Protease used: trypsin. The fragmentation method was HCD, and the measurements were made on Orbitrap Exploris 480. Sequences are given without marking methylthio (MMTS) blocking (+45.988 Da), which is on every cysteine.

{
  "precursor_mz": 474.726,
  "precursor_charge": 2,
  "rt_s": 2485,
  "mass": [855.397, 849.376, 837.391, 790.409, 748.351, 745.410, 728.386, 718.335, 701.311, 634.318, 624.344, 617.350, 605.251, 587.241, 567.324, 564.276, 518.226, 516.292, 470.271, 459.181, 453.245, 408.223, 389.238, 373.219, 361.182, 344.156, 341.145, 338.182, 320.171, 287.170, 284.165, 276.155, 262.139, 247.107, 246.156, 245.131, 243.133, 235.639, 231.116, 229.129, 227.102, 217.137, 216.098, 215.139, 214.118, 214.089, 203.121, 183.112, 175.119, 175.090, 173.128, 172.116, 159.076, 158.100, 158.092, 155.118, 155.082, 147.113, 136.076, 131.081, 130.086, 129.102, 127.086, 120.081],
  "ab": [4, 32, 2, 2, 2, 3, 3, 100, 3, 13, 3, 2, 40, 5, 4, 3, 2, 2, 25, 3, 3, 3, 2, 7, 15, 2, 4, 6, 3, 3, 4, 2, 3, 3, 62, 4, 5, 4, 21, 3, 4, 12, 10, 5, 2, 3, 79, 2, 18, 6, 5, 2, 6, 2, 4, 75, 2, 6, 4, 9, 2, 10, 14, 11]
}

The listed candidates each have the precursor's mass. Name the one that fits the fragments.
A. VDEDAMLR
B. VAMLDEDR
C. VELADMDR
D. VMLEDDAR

D, VMLEDDAR. Matched b and y fragment ions: 3 for A, 2 for B, 2 for C and 7 for D.

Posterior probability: 0.99
Ions assigned: 175.12 y1, 246.16 y2, 361.18 y3, 605.25 y5, 718.34 y6, 849.38 y7, 231.12 b2, 158.09 y1-NH3, 229.13 y2-NH3, 344.16 y3-NH3, 459.18 y4-NH3, 587.24 y5-H2O, 701.31 y6-NH3, 203.12 a2, 215.14 internal LE-CO, 217.14 internal ML-CO, 243.13 internal LE, 245.13 internal ML